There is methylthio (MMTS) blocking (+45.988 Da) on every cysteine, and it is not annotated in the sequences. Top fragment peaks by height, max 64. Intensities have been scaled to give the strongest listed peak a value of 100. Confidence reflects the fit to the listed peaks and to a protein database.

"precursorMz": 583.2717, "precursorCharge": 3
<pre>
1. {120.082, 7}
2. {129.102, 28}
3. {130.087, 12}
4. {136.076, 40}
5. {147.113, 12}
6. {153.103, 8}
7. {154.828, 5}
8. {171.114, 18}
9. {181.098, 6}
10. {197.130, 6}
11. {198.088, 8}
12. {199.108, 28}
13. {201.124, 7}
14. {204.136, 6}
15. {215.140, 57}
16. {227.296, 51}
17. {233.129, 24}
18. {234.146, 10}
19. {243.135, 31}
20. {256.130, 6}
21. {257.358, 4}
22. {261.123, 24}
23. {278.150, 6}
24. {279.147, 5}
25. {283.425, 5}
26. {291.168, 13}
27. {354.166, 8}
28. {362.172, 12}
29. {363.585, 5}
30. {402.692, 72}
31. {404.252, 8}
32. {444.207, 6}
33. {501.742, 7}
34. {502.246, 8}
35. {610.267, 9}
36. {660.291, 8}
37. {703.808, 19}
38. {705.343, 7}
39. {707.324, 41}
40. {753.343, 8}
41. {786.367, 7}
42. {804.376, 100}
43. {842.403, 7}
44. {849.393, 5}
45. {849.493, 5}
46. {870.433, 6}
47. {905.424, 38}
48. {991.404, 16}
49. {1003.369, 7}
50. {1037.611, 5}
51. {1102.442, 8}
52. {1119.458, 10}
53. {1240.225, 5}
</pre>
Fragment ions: a2 215.140 | b2 243.135 | y1-H2O 129.102 | y13^2+ 703.808 | y9 991.404 | y3 291.168 | y1 147.113 | y1-NH3 130.087 | y10 1119.458 | y2 234.146 | y12^2+ 660.291 | y10-NH3 1102.442 | y14^2+ 753.343 | y4 404.252 | y8 842.403 | y7 705.343
Possible peptides:
#1 IEVSSLQCHADDIGSK 99%
PTMs: only the fixed ones
Formula: C71H118N20O27S2
Calculated monoisotopic mass: 1746.7917 Da
Precursor mass error: +0.9 ppm
Measured neutral mass: 1746.793 Da
Residues the ladder does not order: I1-E2, S5-L6, A10-D12

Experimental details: The sample derives from Arabidopsis thaliana. The sample: strain: Col-0; material: seedlings, 7-day-old; extract: streptavidin pull-down of biotinylated proteins, on-bead trypsin digest. Digestion protease: trypsin. Fragment spectra were generated by HCD and measured on Orbitrap Exploris 480.